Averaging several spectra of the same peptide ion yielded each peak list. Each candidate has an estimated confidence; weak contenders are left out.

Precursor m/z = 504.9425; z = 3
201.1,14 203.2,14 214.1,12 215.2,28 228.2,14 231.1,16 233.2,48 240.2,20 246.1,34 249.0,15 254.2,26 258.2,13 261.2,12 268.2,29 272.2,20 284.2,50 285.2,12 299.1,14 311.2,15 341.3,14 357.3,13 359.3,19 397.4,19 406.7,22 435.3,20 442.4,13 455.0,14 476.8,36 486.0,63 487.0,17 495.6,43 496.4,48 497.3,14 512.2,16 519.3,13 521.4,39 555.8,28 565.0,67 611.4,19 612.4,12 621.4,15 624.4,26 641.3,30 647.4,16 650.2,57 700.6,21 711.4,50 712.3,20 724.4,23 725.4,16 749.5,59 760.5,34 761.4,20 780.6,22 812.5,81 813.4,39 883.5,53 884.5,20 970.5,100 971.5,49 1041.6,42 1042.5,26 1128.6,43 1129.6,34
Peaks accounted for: 246.1 y_2 | 359.3 y_3 | 496.4 y_4 | 624.4 y_5 | 711.4 y_6 | 812.5 y_7 | 406.7 y_7²⁺ | 883.5 y_8 | 442.4 y_8²⁺ | 970.5 y_9 | 486.0 y_9²⁺ | 1041.6 y_10 | 521.4 y_10²⁺ | 1128.6 y_11 | 565.0 y_11²⁺ | 621.4 y_12²⁺ | 650.2 y_13²⁺ | 700.6 y_14²⁺ | 215.2 b_2 | 272.2 b_3 | 228.2 y_2-H2O | 341.3 y_3-H2O | 254.2 b_3-H2O | 357.3 a_4 | 497.3 y_4 M+1 | 712.3 y_6 M+1 | 813.4 y_7 M+1 | 884.5 y_8 M+1 | 971.5 y_9 M+1 | 1042.5 y_10 M+1 | 1129.6 y_11 M+1
Peptide call: ITGLSASATSQHLAR
Assignment confidence: confident
Modifications: none; Explained intensity: 60%; Bond coverage: 13 of 14; Source protein: HTH-type transcriptional regulator YgaV (ygaV, P77295); Location: 47-61; Species: Escherichia coli; Residues the ladder does not order: A14-R15

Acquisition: In terms of species, the sample is from Escherichia coli. Fragmentation: HCD. MS2 resolution: low (0.5 m/z tolerance).